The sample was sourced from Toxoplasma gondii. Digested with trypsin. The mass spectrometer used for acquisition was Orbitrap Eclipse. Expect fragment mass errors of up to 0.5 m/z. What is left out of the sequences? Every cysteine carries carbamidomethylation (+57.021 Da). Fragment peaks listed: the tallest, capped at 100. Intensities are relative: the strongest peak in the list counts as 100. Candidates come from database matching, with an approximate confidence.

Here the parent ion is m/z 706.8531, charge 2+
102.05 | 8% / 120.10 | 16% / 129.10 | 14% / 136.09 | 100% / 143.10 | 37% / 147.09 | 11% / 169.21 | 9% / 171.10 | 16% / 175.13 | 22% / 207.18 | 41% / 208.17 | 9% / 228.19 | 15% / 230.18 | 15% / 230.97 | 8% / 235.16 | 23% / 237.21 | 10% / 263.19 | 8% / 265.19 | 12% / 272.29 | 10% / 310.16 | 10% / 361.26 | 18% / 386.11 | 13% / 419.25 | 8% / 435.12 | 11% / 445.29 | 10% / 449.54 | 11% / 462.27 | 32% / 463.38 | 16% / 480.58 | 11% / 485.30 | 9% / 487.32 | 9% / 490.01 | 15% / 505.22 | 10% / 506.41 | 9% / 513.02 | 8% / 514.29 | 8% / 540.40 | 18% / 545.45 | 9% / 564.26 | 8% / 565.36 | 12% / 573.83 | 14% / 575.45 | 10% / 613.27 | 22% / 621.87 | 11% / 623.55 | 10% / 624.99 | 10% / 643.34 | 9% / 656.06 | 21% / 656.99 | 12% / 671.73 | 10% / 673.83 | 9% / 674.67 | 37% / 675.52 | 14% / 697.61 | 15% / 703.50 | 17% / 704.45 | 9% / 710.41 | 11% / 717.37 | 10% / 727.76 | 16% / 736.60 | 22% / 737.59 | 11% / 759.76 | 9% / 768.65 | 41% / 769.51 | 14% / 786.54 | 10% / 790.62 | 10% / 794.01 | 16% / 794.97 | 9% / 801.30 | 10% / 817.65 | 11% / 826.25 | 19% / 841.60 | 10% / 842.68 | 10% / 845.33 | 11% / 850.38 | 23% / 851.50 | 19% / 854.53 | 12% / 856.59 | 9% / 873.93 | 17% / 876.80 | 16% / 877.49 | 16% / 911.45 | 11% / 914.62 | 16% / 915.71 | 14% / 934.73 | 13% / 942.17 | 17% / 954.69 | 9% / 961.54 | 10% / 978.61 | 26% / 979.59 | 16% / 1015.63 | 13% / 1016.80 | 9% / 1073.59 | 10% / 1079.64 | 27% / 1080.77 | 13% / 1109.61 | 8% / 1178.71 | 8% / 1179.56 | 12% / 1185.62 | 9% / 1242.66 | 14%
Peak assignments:
136.09 → imm(Y)
143.10 → a2
171.10 → b2
175.13 → y1
361.26 → y2
435.12 → b4
445.29 → y3-17
462.27 → y3
490.01 → y7^2
575.45 → y4
703.50 → y5
704.45 → y5+i
710.41 → b6
850.38 → y6
978.61 → y7
979.59 → y7+i
1079.64 → y8
1080.77 → y8+i
1242.66 → y9
Putative peptide: AVYTQM[Oxidation]QITWR (confidence 99%)
Mods: oxidation on M6
Chemical formula: C63H97N17O18S
Share of listed intensity explained: 29%
Bonds covered: 9 of 10
Organism: Toxoplasma gondii
Precursor neutral mass: 1411.692 Da
Stretches of unproven order: A1-V2